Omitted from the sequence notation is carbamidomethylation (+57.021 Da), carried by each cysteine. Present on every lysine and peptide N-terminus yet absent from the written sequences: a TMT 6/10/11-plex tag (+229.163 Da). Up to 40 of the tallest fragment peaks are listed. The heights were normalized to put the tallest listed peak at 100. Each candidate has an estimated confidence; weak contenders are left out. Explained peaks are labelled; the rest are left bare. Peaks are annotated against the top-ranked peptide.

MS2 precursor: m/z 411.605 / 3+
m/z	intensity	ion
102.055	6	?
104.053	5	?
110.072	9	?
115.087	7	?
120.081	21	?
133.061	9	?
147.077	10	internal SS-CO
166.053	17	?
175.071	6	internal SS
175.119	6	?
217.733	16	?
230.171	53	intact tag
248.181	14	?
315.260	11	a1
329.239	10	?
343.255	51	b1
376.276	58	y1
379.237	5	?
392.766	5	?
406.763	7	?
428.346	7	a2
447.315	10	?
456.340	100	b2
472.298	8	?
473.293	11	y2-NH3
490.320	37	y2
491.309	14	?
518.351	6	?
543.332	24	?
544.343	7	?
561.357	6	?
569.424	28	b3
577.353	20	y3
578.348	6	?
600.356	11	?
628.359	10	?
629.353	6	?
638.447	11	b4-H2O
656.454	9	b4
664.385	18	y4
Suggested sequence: LIISSNK, fairly confident / LILSSNK, doubtful
Intensity explained: 64%; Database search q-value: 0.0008; Order not shown by the fragments: none

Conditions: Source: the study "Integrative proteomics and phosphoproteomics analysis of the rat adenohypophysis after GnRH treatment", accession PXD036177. Species: Rattus norvegicus. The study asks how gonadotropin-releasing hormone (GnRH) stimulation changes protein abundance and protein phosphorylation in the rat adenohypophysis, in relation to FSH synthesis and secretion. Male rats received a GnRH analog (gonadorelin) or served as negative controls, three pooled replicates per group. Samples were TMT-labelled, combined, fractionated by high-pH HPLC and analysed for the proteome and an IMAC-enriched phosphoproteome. Proteins were cut into peptides with trypsin. MS2 spectra: HCD, acquired on Q Exactive HF.